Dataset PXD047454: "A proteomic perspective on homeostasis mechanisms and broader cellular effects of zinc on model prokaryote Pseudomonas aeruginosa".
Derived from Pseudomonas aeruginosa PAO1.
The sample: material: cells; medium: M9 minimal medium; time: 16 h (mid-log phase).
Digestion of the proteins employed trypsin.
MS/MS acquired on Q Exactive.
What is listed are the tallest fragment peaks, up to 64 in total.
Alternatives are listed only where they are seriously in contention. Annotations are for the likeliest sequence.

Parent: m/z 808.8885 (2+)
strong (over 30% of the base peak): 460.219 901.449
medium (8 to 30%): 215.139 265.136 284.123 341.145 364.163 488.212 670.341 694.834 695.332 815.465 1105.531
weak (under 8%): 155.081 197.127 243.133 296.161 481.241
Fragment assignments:
364.163	y3
901.449	y9
1105.531	y11
694.834	y14²⁺
460.219	y4-NH3
155.081	int. PG
284.123	int. EPG
341.145	int. PGEG
488.212	int. PGEGF
695.332	y14²⁺ M+1
Suggested sequence: VEPGEGFPAGAQLC[Carbamidomethyl]GK (confidence 0.90)
Modified residues: carbamidomethylation on C14 | Chemical formula: C70H109N19O23S | Backbone bonds with an ion: 4 of 15 | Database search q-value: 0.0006 | Source protein: ribonucleoside-diphosphate reductase (nrdJb, Q9HT77) | Location: 190-205 | Organism: Pseudomonas aeruginosa